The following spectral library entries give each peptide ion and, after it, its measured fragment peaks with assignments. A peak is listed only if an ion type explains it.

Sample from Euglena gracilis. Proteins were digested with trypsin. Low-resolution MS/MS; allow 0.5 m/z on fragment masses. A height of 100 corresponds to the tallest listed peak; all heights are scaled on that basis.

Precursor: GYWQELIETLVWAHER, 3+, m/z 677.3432
407.14 15 b3
441.20 14 y3
512.24 32 y4
627.32 28 y10^2+
683.86 16 y11^2+
698.32 100 y5
699.30 9 y5 isotope
748.38 26 y12^2+
759.29 10 b6-H2O
797.39 66 y6
798.39 9 y6 isotope
812.41 32 y13^2+
905.46 22 y14^2+
910.48 24 y7
1011.53 21 y8
1140.58 31 y9
1141.59 9 y9 isotope
Conf.: high, 99%

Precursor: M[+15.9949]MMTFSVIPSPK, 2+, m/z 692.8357
410.10 94 b3
411.10 13 b3 isotope
428.22 89 y4
429.23 15 y4 isotope
541.31 55 y5
640.38 30 y6
658.22 18 b5
683.82 17 p-H2O^2+
727.42 100 y7
728.42 14 y7 isotope
844.43 16 b7
874.49 50 y8
975.54 90 y9
976.55 64 y9 isotope
1106.59 28 y10
1107.59 18 y10 isotope
Conf.: fairly high, 85%
Competing matches: MM[+15.9949]MTFSVIPSPK [very low, 10%]